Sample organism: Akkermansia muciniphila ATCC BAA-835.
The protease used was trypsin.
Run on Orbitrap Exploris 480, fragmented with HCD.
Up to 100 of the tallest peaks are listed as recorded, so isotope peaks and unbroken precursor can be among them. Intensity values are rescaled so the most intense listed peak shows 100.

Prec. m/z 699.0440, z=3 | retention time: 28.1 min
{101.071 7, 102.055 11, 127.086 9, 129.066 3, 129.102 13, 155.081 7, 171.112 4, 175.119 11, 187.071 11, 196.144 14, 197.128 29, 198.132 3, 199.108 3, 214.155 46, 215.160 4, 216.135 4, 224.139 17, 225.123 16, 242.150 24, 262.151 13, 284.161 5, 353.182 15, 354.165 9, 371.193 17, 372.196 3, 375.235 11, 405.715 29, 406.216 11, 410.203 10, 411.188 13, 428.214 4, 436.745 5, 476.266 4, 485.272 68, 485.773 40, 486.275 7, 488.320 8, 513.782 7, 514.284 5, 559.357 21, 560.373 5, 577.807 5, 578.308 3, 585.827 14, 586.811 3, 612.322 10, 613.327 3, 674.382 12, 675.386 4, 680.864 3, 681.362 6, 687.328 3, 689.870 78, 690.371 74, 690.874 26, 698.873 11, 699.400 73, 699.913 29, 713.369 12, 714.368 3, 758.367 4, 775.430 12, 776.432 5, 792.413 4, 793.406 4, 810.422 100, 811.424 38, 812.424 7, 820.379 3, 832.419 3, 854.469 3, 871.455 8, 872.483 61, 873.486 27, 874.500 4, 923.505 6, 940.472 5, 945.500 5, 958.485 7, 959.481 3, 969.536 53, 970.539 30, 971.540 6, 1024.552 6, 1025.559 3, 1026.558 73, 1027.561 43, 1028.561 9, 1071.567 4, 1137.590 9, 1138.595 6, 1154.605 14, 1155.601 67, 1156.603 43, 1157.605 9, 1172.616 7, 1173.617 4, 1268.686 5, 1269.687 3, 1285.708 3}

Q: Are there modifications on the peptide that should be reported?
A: None to report.

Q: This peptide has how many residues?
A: The peptide is 21 residues long.

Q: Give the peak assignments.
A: y1 +R at 175.119 | y6 at 612.322 | y7 +T at 713.369 | y8 +P at 810.422 | y8(2+) at 405.715 | y9 +I at 923.505 | y10 +T at 1024.552 | b2 +SK at 216.135 | b7 at 687.328 | b8 +A at 758.367 | b9 +L at 871.455 | b10 +S at 958.485 | b11 +L at 1071.567 | b12 +T at 1172.616 | b12(2+) at 586.811 | b13 +I at 1285.708 | y8-H2O at 792.413 | b2-NH3 at 199.108 | b10-H2O at 940.472 | b12-H2O at 1154.605 | b12-H2O(2+) at 577.807 | imm E at 102.055 | y8(2+) isotope at 406.216 | b12-H2O(2+) isotope at 578.308 | y6 isotope at 613.327 | y7 isotope at 714.368 | y8 isotope at 811.424 | y8 2nd isotope at 812.424 | b10 isotope at 959.481 | y10 isotope at 1025.559 | b12 isotope at 1173.617

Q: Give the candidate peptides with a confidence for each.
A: {"SKEGVADALSLTIPTGSGVHR": "near certain, 99%"}
Further peaks fit a co-eluting peptide: QLEGPPTDALLSR, 2+, precursor 698.88. Ions: b2 at 242.150 | y2 at 262.151 | b3 at 371.193 | y3 at 375.235 | b4 at 428.214 | y4 at 488.320 | y5 at 559.357 | y6 at 674.382 | y7 at 775.430 | y8 at 872.483 | y9 at 969.536 | y10 at 1026.558 | y11 at 1155.601 | y12 at 1268.686